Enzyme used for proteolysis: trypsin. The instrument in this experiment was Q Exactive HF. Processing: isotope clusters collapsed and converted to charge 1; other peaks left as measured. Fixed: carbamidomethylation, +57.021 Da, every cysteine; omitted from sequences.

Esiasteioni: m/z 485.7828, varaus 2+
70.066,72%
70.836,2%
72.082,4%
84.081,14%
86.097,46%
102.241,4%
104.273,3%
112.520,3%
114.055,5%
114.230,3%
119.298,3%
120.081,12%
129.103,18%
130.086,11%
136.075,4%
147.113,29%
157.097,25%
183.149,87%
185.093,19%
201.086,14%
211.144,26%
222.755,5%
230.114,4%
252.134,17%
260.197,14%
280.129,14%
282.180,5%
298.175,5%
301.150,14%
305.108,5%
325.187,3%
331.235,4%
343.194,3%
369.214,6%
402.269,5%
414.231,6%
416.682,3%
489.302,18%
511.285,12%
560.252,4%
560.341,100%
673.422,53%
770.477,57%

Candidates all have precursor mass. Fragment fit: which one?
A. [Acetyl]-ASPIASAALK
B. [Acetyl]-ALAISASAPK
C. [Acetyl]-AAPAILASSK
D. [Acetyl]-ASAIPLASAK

Answer A: [Acetyl]-ASPIASAALK. The b and y ions that match come to 10 for A, 3 for B, 3 for C and 5 for D.

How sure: near certain, 99%
Fragment annotation: 70.07 is P immonium; 84.08 is K-NH3 immonium; 86.10 is L/I immonium; 114.06 is b1; 129.10 is y1-H2O; 130.09 is y1-NH3; 147.11 is y1; 157.10 is int. SP-CO; 183.15 is int. PI-CO; 185.09 is int. SP; 201.09 is b2; 211.14 is int. PI; 230.11 is int. ASA; 260.20 is y2; 280.13 is b3-H2O; 282.18 is int. PIA; 298.18 is int. SPI; 301.15 is int. ASAA; 331.24 is y3; 369.21 is int. SPIA; 402.27 is y4; 489.30 is y5; 511.29 is int. PIASAA; 560.34 is y6; 673.42 is y7; 770.48 is y8